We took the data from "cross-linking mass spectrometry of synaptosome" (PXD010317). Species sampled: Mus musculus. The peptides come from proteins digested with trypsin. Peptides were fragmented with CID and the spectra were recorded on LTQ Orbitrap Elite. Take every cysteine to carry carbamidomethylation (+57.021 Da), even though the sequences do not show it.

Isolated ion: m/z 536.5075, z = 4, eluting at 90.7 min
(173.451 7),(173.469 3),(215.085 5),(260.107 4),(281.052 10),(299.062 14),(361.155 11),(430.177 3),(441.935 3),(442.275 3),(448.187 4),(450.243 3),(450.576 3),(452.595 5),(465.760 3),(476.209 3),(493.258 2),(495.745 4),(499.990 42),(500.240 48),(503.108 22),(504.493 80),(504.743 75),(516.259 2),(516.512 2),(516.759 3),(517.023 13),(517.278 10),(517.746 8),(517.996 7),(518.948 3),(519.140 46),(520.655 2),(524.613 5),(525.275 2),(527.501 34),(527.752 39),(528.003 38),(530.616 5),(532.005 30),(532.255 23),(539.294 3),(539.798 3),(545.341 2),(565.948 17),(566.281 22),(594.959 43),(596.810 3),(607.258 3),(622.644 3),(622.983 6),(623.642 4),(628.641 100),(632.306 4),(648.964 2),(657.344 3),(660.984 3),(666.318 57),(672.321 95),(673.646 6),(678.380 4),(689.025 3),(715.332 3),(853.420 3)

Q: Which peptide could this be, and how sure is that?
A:
  GAMTSSMERDFGRGDIGLSR - 99%

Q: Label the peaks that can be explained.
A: 628.641: y17+++, 672.321: y18+++, 504.493: y18++++, 504.743: y18++++ 13C, 594.959: y16+++, 532.005: p-H2O++++, 532.255: p-NH3++++, 566.281: y15+++ 13C, 565.948: y15+++, 361.155: b4, 448.187: b5, 260.107: b3, 465.760: y9++, 596.810: y11++, 607.258: b11++, 539.798: y10++ 13C, 450.576: y12+++ 13C, 450.243: y12+++, 476.209: b9++, 539.294: y10++, 430.177: b5-H2O, 545.341: y5, 493.258: y13+++